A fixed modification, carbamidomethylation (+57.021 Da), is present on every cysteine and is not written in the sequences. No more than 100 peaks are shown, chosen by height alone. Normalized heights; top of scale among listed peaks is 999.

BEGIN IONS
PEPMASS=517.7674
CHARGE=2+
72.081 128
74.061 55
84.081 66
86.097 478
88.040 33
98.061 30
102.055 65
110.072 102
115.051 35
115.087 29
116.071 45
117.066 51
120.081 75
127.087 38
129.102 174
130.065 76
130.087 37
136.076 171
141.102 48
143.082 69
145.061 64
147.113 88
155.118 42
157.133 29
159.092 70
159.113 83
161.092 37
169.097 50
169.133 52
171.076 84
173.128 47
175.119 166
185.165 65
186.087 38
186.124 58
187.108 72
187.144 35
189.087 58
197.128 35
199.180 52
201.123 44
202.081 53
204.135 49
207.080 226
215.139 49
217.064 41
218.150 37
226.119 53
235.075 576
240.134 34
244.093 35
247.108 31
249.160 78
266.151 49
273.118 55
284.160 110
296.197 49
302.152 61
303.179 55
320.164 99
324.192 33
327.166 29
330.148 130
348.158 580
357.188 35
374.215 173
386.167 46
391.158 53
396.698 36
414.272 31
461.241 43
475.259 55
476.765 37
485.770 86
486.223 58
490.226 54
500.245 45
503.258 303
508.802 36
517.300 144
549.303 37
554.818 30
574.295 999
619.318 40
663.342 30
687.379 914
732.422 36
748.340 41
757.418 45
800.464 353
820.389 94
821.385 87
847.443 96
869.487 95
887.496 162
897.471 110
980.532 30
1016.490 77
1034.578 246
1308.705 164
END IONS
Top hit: M(+15.99)SLLAEAQR
Reliability: confident
Other contenders: n/a
Modified residues: oxidation on M1 | Chemical formula: C42H75N13O15S | Calculated mass: 1033.5226 Da | Precursor error: -2.3 ppm | Intensity explained: 56% | Bond coverage: 8 of 8 | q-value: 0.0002 | Order not shown by the fragments: none
Fragment annotation:
- 574.295: y5
- 687.379: y6
- 348.158: b3
- 235.075: b2
- 86.097: imm L/I
- 800.464: y7
- 503.258: y4
- 207.080: a2
- 374.215: y3
- 175.119: y1
- 887.496: y8
- 330.148: b3-H2O
- 284.160: b3-CH4SO
- 320.164: a3
- 869.487: y8-H2O
- 485.770: p-CH4SO++
- 171.076: b2-CH4SO
- 102.055: imm E
- 303.179: y2
- 173.128: internal-SL-CO
- 201.123: internal-SL
- 461.241: b4
- 217.064: b2-H2O
- 357.188: y3-NH3

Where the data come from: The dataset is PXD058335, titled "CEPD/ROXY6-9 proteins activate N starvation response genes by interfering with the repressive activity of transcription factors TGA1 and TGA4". The sample was obtained from Arabidopsis thaliana. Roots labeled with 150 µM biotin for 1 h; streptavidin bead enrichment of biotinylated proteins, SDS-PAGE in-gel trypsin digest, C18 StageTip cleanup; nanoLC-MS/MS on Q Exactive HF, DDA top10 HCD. The sample: strain: Col-0; material: root; treatment: biotin 150 µM, 1 h; extract: streptavidin pull-down of biotinylated proteins. Digestion of the proteins employed trypsin. The mass spectrometer used for acquisition was Q Exactive HF. Fragment peaks have been charge-reduced to 1+ wherever their charge could be determined.